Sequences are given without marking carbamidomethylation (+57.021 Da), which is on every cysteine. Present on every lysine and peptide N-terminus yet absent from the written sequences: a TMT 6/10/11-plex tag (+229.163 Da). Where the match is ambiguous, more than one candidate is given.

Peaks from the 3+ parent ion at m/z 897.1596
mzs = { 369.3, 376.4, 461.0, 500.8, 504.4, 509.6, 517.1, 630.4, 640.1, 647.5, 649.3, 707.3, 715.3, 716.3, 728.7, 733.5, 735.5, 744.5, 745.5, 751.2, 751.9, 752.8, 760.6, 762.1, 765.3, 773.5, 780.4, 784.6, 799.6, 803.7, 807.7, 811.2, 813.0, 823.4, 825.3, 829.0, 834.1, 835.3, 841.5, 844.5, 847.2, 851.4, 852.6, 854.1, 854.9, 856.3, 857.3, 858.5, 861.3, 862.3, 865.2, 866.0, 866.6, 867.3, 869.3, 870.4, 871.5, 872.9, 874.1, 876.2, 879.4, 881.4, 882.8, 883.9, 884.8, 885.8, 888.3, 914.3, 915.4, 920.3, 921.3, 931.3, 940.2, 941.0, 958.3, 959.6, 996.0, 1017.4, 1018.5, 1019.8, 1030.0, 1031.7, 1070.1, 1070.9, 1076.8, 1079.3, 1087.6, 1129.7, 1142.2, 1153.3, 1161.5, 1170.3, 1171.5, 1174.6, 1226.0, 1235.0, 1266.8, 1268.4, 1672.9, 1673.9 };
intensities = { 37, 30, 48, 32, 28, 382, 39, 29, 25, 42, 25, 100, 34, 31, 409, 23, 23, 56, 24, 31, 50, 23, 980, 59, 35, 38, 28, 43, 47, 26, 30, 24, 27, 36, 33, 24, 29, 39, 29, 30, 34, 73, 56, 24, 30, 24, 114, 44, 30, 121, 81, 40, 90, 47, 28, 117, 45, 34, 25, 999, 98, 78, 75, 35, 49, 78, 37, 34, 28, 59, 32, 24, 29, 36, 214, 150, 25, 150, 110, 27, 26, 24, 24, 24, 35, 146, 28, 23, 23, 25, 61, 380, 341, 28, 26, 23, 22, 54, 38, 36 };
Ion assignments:
y5: 823.4
y6: 920.3
y7: 1017.4
y7++: 509.6
y11++: 760.6
y13++: 866.6
b3: 517.1
b6: 857.3
b7: 958.3
b9: 1170.3
b14-H2O++: 876.2
b6 iso1: 858.5
y6 iso1: 921.3
y7 iso1: 1018.5
b9 iso1: 1171.5
First choice: LSSLNLTPDPEM[+15.9949]EPPPKPPR - 99%
Modified residues: oxidation on M12; Molecular formula: C114[13C]8H199N27[15N]2O36S; Precursor error: +0.3 ppm; Intensity explained: 50%; Backbone bonds with an ion: 7 of 19; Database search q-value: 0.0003; Neutral mass: 2688.457 Da; Residues whose order the peaks leave open: L1-S3, L4-L6, P8-D9, P10-E13, P16-R20

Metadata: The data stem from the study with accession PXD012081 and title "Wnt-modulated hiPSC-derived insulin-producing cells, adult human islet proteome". Sample organism: Homo sapiens. Experimental condition: run type: fraction series; material: hiPSC-derived pancreatic endocrine cells and adult pancreatic islets (mixed in TMT pool); extract: basic pH reversed-phase peptide fraction. The digest was prepared with trypsin. The mass spectrometer used was Orbitrap Fusion, with CID as the fragmentation method. Fragment masses are of low resolution, good to about 0.5 m/z.